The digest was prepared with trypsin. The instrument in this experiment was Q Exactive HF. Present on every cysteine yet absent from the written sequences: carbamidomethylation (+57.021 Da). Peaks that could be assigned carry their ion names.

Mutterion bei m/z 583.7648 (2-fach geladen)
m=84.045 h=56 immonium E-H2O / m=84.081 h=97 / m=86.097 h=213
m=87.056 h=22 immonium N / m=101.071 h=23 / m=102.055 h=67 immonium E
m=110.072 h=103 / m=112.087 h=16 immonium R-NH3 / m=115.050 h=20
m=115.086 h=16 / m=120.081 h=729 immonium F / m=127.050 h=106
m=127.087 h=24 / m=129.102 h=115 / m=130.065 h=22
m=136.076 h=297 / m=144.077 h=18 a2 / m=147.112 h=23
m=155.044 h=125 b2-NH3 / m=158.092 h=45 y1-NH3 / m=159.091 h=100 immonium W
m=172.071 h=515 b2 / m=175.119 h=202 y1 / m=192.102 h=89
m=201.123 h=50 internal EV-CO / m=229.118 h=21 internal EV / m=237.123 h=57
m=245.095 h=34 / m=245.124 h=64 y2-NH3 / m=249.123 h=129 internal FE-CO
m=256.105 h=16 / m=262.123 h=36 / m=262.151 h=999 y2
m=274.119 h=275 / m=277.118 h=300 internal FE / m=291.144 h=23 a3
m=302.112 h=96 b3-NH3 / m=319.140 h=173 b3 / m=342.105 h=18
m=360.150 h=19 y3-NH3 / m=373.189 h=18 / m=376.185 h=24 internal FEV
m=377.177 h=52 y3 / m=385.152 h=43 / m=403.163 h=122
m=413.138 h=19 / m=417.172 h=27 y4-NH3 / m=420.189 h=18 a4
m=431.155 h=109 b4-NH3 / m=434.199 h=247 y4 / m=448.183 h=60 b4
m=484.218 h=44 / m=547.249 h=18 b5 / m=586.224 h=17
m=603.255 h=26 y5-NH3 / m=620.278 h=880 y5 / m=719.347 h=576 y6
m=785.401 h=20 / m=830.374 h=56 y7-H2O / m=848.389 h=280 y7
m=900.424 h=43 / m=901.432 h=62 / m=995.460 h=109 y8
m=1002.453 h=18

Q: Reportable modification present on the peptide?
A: Nope.

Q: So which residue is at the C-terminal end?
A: Arginine (R).

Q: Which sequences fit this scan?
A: GNFEVWGDSR 0.99